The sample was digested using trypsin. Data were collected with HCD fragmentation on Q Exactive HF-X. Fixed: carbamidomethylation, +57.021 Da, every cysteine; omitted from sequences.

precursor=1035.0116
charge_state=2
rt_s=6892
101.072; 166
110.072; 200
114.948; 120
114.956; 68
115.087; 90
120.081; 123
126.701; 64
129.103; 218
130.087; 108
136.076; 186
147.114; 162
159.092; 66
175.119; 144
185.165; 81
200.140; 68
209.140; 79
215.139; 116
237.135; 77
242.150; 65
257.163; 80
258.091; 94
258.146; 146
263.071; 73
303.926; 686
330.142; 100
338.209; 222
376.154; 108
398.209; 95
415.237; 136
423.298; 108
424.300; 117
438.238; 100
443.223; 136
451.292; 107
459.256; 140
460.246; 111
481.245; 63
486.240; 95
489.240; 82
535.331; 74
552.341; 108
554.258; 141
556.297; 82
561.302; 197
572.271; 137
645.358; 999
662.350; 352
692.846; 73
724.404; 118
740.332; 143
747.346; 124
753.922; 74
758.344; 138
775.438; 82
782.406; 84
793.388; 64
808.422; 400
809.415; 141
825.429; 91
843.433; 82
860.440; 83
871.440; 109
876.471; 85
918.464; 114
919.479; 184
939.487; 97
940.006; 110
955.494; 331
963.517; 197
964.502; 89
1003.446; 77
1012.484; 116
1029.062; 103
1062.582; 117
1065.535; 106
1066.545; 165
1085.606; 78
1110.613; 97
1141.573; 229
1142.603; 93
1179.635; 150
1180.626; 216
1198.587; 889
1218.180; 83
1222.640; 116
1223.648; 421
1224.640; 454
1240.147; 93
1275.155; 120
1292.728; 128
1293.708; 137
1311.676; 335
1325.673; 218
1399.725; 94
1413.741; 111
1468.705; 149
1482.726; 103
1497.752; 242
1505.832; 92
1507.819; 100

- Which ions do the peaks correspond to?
  147.114 is y1, 645.358 is y7, 808.422 is y8, 955.494 is y9, 1141.573 is y10, 1198.587 is y11, 1311.676 is y12, 1497.752 is y13, 330.142 is b4, 443.223 is b5, 572.271 is b6, 758.344 is b7, 871.440 is b8, 129.103 is y1-H2O, 130.087 is y1-NH3, 554.258 is b6-H2O, 740.332 is b7-H2O, 843.433 is a8, 258.146 is internal GSI, 101.072 is Imm-Q, 120.081 is Imm-F, 136.076 is Imm-Y, 159.092 is Imm-W

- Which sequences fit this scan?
  SGQGLEWIGWFYPGSGSIK
Match confidence: 99%
Could also be: n/a

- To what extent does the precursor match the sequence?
  Compared with the calculated m/z (1035.0100), the error amounts to +1.6 ppm.